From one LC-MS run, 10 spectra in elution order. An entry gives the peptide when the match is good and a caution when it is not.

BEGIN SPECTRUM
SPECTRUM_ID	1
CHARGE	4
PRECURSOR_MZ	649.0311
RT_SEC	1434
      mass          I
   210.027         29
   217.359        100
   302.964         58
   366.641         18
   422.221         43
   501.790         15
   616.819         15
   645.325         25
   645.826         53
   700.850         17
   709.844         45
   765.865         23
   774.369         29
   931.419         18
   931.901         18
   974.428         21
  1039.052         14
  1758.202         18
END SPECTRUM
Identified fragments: none
What it could be: unassigned

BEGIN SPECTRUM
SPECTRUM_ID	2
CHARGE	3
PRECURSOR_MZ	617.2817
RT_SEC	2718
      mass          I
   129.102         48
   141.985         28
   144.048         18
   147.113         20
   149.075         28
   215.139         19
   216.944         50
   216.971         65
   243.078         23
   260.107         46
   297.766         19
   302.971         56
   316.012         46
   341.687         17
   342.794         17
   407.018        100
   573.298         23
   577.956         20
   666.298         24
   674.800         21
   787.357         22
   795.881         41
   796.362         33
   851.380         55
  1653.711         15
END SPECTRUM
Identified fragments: [(129.102, "y1-H2O"), (147.113, "y1"), (243.078, "b2-NH3"), (260.107, "b2"), (573.298, "y6"), (666.298, "y12-NH3++"), (674.800, "y12++"), (787.357, "y14-NH3++"), (795.881, "y14++"), (851.380, "y15-NH3++")]
What it could be: {"MQEIEEMEKESGPGQK": 0.90}
Share of listed intensity explained: 38%

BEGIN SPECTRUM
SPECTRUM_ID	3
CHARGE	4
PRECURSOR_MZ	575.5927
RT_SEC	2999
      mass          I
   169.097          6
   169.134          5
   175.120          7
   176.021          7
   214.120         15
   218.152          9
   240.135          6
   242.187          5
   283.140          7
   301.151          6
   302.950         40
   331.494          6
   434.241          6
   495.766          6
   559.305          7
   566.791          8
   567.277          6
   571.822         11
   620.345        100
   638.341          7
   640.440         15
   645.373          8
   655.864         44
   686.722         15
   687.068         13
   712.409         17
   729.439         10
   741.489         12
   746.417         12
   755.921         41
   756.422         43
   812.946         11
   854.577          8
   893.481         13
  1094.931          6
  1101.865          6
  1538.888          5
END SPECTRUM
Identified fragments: [(218.152, "y2"), (242.187, "b2"), (640.440, "y6"), (686.722, "y19+++"), (729.439, "y20+++"), (741.489, "y7"), (854.577, "y8")]
What it could be: {"IKTTVKESATEEKLTPVLLAK": 0.90}
Share of listed intensity explained: 14%

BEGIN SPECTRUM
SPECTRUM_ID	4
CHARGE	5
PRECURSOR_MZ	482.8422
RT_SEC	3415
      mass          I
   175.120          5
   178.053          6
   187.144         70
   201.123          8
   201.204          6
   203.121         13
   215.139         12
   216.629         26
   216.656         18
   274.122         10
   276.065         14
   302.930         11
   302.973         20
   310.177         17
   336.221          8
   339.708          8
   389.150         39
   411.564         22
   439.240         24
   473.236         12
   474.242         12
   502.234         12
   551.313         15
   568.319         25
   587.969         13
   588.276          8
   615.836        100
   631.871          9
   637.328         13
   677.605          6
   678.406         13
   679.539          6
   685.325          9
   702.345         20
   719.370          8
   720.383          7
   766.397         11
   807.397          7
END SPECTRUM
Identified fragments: [(274.122, "b2"), (310.177, "y2"), (389.150, "b3"), (473.236, "y3"), (474.242, "a4"), (502.234, "b4"), (587.969, "y14+++"), (588.276, "y4"), (685.325, "y5"), (702.345, "y11++"), (719.370, "internal PSKKDY"), (766.397, "y12++")]
What it could be: {"LC(+57.02)DLFMVKPSKKDYPDYYK": 0.99}
Share of listed intensity explained: 27%

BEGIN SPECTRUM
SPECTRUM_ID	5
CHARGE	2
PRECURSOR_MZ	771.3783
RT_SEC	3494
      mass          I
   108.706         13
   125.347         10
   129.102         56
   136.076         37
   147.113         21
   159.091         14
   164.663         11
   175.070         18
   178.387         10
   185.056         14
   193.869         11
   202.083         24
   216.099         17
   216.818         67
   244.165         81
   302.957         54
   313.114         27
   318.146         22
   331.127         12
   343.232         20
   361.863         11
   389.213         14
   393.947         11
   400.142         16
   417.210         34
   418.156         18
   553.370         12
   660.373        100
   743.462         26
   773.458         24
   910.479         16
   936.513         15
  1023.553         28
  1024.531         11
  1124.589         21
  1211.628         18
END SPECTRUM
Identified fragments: none
What it could be: unknown

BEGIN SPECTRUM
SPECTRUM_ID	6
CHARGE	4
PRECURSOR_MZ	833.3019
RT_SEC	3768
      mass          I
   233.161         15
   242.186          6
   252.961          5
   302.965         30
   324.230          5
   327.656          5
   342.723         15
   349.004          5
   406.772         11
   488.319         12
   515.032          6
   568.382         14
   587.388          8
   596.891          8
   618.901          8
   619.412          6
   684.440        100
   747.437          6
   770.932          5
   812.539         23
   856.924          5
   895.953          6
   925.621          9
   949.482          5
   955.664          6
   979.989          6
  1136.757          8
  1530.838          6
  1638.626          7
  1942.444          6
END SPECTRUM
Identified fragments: none
What it could be: unidentified

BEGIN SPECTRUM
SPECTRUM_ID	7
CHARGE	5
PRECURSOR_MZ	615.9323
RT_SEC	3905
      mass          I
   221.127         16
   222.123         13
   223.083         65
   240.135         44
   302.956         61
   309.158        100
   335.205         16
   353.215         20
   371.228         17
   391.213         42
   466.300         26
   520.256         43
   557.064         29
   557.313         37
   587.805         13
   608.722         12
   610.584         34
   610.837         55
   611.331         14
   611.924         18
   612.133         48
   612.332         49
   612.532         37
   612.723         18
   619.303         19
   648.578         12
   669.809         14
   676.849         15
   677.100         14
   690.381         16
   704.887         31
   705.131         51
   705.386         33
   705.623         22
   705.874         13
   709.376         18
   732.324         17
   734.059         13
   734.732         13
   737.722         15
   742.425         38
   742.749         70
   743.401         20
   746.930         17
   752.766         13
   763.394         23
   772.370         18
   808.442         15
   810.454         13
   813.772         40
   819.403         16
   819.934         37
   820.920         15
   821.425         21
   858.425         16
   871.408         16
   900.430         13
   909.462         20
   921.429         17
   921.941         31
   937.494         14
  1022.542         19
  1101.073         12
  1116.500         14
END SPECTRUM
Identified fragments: none
What it could be: unidentified

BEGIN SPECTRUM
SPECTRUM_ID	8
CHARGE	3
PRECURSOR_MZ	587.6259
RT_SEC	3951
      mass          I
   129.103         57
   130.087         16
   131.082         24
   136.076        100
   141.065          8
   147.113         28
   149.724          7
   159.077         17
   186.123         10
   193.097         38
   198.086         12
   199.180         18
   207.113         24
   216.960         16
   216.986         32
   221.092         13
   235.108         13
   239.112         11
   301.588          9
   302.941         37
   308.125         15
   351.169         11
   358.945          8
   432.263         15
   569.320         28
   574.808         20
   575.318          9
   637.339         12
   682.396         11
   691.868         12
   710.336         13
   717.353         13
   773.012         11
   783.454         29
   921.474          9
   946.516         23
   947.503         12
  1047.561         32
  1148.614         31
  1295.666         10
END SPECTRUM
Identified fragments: none
What it could be: unknown

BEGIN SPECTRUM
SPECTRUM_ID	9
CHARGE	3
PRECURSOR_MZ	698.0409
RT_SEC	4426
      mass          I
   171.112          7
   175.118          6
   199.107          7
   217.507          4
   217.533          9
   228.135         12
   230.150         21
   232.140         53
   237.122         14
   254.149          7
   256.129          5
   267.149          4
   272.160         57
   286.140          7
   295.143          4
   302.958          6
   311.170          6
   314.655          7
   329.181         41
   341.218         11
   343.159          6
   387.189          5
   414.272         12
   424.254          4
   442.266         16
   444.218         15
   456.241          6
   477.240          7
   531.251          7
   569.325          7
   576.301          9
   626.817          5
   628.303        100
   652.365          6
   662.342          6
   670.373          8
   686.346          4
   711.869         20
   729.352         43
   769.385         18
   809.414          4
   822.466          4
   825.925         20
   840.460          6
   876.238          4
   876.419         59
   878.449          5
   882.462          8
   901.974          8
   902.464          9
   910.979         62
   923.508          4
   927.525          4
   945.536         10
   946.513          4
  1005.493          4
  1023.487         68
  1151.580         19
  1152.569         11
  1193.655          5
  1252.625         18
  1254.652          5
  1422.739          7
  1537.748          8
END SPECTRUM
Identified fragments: [(171.112, "internal GL"), (175.118, "y1"), (199.107, "internal TP"), (228.135, "internal K(+42.01)G"), (230.150, "internal TK"), (232.140, "y2"), (254.149, "b2-H2O"), (267.149, "internal FF-CO"), (272.160, "b2"), (286.140, "internal IDG"), (295.143, "internal FF"), (311.170, "b3-H2O"), (314.655, "y6++"), (329.181, "b3"), (341.218, "internal K(+42.01)GL"), (387.189, "internal DGLT"), (414.272, "a4"), (424.254, "b4-H2O"), (442.266, "b4"), (444.218, "y4"), (531.251, "y5"), (626.817, "y11++"), (628.303, "y6"), (652.365, "b6-H2O"), (670.373, "b6"), (711.869, "y13++"), (729.352, "y7"), (769.385, "y14++"), (822.466, "b8-H2O"), (825.925, "y15++"), (876.419, "y8"), (882.462, "y16++"), (901.974, "y17-H2O++"), (902.464, "y17-NH3++"), (910.979, "y17++"), (923.508, "b9-H2O"), (1023.487, "y9"), (1151.580, "y10"), (1252.625, "y11"), (1422.739, "y13"), (1537.748, "y14")]
What it could be: {"TK(+42.01)GLIDGLTKFFTPSPDGR": 0.90, "(+42.01)-TKGLIDGLTKFFTPSPDGR": 0.10}
Share of listed intensity explained: 85%

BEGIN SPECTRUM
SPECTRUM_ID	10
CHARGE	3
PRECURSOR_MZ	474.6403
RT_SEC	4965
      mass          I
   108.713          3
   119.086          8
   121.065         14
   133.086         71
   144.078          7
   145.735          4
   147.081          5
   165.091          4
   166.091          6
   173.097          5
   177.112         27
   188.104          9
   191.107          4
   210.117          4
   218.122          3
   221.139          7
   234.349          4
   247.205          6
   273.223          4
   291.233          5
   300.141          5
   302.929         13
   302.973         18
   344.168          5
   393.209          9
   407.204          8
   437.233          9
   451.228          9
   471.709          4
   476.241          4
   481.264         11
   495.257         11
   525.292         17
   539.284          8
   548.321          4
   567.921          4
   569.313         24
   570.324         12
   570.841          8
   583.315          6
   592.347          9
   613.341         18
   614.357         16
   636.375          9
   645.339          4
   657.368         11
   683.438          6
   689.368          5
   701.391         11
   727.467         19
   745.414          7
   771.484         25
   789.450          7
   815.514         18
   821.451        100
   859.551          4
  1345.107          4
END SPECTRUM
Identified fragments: none
What it could be: no confident match

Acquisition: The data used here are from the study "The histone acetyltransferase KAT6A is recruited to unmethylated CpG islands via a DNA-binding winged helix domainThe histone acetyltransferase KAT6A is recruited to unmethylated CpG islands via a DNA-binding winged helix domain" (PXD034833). The material is from Homo sapiens. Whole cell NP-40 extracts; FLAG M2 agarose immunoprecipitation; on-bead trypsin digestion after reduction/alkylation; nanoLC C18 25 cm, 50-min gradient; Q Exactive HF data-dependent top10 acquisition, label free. The sample: strain: HEK293; material: cells; extract: FLAG immunoprecipitation. The proteins underwent trypsin digestion. Instrument: Q Exactive HF, HCD.